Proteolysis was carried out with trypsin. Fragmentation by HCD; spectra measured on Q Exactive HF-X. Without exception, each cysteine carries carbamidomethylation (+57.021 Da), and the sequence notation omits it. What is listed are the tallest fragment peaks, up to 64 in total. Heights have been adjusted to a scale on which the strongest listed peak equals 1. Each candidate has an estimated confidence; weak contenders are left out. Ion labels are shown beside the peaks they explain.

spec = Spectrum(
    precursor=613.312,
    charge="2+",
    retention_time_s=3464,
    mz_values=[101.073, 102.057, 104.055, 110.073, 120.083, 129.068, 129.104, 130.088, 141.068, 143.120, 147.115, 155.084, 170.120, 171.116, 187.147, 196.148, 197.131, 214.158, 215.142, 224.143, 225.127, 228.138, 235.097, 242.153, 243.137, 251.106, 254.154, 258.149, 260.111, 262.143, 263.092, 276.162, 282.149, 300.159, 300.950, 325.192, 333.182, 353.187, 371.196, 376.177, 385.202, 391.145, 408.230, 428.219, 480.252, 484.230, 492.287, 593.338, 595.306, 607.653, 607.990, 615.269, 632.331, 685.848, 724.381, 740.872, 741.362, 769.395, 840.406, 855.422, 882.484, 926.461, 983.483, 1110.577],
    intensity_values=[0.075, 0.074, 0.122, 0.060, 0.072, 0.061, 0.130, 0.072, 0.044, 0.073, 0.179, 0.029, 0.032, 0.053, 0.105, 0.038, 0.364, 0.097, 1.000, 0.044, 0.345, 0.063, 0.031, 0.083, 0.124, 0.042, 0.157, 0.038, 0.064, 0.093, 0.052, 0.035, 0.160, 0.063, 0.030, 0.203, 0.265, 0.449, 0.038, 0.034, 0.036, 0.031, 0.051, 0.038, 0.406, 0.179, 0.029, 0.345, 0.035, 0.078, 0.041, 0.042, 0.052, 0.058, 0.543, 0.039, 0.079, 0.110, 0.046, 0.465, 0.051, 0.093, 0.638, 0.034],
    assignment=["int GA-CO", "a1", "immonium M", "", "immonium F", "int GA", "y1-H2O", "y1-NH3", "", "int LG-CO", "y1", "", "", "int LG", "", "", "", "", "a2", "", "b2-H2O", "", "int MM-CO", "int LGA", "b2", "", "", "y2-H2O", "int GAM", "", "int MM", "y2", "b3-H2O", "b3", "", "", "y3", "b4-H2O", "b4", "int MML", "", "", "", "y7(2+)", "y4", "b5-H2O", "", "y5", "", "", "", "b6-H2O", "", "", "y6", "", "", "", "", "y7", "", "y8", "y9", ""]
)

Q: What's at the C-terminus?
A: Lysine, written K.

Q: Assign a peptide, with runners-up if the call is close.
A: ELGAMMLFGEK 0.99

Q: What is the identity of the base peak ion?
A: The peak at m/z 215.142 comes from a2, that is, the first 2 residues (EL), charge 1+, minus CO.

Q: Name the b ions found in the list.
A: b2, b3 and b4.